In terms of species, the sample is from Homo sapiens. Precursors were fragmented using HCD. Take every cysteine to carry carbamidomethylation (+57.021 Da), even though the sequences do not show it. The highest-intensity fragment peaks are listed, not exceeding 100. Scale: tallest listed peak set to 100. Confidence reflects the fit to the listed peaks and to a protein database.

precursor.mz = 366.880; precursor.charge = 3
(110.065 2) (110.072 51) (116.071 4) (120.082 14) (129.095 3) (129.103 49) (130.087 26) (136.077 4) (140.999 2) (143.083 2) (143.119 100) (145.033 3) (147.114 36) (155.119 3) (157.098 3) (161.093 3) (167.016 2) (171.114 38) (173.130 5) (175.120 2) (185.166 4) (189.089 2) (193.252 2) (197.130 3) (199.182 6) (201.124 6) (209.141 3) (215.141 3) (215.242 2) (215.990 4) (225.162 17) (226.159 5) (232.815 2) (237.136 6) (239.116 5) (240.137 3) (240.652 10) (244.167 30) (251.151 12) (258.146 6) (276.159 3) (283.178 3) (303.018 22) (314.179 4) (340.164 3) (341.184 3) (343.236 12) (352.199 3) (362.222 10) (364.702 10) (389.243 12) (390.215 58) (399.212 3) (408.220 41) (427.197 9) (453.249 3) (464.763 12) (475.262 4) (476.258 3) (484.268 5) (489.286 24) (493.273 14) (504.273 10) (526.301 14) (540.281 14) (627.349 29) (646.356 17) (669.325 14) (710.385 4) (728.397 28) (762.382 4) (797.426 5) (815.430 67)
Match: LGLSTTHLEK
Estimated probability: 0.99
Formula: C48H83N13O16
Monoisotopic mass: 1097.6081 Da
Intensity explained: 64%
From protein: Toll-like receptor 1 (TLR1, Q15399)
Fragment ions:
imm(H): 110.07
y1-H2O: 129.10
y1-NH3: 130.09
a2: 143.12
y1: 147.11
ST-CO internal: 161.09
b2: 171.11
LS-CO internal: 173.13
ST internal: 189.09
LS internal: 201.12
TH internal: 239.12
HL internal: 251.15
y2-H2O: 258.15
y2: 276.16
y5^2: 314.18
TTH internal: 340.16
THL internal: 352.20
y6^2: 364.70
y3: 389.24
y7-H2O^2: 399.21
y7^2: 408.22
STTH internal: 427.20
TTHL internal: 453.25
y8^2: 464.76
y9-H2O^2: 484.27
y9^2: 493.27
y4: 526.30
y5: 627.35
b7: 710.39
y6: 728.40
y7-H2O: 797.43
y7: 815.43